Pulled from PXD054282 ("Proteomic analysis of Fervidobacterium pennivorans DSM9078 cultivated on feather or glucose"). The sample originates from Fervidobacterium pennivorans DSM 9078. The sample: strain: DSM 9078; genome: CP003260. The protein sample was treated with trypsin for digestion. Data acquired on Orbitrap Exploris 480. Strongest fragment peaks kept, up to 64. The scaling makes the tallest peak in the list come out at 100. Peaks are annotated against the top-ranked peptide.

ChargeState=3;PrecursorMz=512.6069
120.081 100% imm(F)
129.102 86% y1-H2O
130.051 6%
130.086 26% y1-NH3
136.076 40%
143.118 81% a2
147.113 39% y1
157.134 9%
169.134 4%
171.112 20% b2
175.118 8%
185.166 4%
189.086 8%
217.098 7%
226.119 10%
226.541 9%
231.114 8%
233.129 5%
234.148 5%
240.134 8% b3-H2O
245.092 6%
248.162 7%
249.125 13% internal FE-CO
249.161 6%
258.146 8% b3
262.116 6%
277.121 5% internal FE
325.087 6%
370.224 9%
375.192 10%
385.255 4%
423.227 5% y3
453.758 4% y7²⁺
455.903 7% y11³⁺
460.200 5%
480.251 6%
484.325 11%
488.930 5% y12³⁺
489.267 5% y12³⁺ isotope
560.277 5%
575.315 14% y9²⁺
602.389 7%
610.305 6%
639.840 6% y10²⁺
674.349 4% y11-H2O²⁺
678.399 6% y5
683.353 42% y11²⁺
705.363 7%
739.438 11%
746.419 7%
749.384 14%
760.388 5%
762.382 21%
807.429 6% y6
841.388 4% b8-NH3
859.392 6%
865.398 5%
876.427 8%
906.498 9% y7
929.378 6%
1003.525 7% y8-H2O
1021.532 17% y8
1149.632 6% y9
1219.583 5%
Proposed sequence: AVSEKDVERVFEK
Confidence: confident
Modifications: none
Elemental formula: C67H110N18O23
Calculated monoisotopic mass: 1534.7991 Da
Matched intensity: 63%
Bonds covered: 10 of 12
Order taken from the database: R9-V10, F11-E12